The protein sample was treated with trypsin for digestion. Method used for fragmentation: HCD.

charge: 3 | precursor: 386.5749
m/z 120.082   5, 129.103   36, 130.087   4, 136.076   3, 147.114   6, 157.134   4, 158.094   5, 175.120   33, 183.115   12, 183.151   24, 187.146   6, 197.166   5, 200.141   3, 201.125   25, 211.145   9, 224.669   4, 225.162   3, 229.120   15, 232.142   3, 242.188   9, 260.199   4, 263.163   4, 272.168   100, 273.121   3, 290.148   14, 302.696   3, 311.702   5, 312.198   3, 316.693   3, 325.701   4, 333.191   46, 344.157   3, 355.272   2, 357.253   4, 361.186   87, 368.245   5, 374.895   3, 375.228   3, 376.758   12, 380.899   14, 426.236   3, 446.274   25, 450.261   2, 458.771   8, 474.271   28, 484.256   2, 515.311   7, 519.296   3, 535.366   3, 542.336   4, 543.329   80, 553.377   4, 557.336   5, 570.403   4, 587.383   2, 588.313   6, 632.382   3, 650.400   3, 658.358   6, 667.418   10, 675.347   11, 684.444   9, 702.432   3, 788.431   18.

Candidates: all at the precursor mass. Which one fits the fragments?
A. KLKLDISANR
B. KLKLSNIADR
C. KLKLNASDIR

The peptide is KLKLSNIADR (B). b and y ions with a match: 6 for A, 12 for B and 6 for C.

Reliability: 99%
Peak assignments:
175.120 y1 +R
290.148 y2 +D
361.186 y3 +A
474.271 y4 +I
588.313 y5 +N
675.347 y6 +S
788.431 y7 +L
458.771 y8^2 +K
515.311 y9^2 +L
242.188 b2 +KL
570.403 b5 +KLS
684.444 b6 +N
158.094 y1-NH3
273.121 y2-NH3
344.157 y3-NH3
225.162 b2-NH3
553.377 b5-NH3
667.418 b6-NH3
380.899 prec-NH3^3
355.272 int LKL